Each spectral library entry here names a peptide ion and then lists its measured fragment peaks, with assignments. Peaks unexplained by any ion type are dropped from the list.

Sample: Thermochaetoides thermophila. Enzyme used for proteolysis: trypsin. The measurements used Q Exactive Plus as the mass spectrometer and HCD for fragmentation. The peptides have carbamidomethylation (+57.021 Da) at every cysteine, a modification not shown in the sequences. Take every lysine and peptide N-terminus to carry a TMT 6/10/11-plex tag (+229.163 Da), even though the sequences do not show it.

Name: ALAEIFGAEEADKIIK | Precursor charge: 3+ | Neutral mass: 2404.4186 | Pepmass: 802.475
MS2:
480.354 : 100% = y4++;
230.170 : 81% = intact tag;
376.275 : 69% = y1;
614.370 : 58% = b4;
727.454 : 51% = b5;
414.290 : 41% = b2;
301.207 : 39% = b1;
839.992 : 36% = y11++;
766.458 : 35% = y10++;
489.359 : 34% = y2;
573.385 : 28% = y6++;
959.041 : 26% = b14++;
896.535 : 26% = y12++;
996.576 : 26% = y14++;
796.476 : 25% = p-H2O+++;
485.327 : 25% = b3;
874.525 : 25% = b6;
902.999 : 25% = b13++ M+1;
1053.116 : 24% = y15++;
961.056 : 22% = y13++;
1446.731 : 21% = b12;
902.497 : 20% = b13++;
120.081 : 20% = Imm-F;
637.905 : 19% = y7++;
1015.581 : 18% = b15++;
602.443 : 16% = y3;
1002.583 : 15% = b8;
273.212 : 14% = a1;
1131.621 : 14% = b9;
931.547 : 11% = b7;
1260.668 : 10% = b10;
959.700 : 9% = y4;
1074.729 : 9% = y5;
386.294 : 9% = a2;
1274.799 : 7% = y7;
537.867 : 7% = y5++;
699.461 : 7% = a5;
1145.764 : 7% = y6;
586.376 : 7% = a4
Confidence: 99%

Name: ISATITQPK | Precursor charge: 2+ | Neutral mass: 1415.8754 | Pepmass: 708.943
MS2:
473.327 : 100% = y2;
230.170 : 56% = intact tag;
944.561 : 37% = b7;
702.434 : 34% = y4;
1074.633 : 33% = y8;
343.253 : 29% = b1;
602.370 : 27% = b4;
816.504 : 24% = b6;
715.454 : 23% = b5;
916.566 : 22% = y6;
315.258 : 19% = a1;
699.939 : 17% = p-H2O++;
501.322 : 16% = b3;
430.285 : 15% = b2;
926.551 : 14% = b7-H2O;
815.518 : 12% = y5;
601.387 : 10% = y3;
987.601 : 10% = y7;
584.359 : 9% = b4-H2O;
376.275 : 9% = y1;
697.445 : 8% = b5-H2O;
798.491 : 6% = b6-H2O;
583.379 : 4% = y3-H2O;
574.378 : 3% = a4;
1057.614 : 2% = y8-NH3;
483.311 : 2% = b3-H2O
Confidence: 99%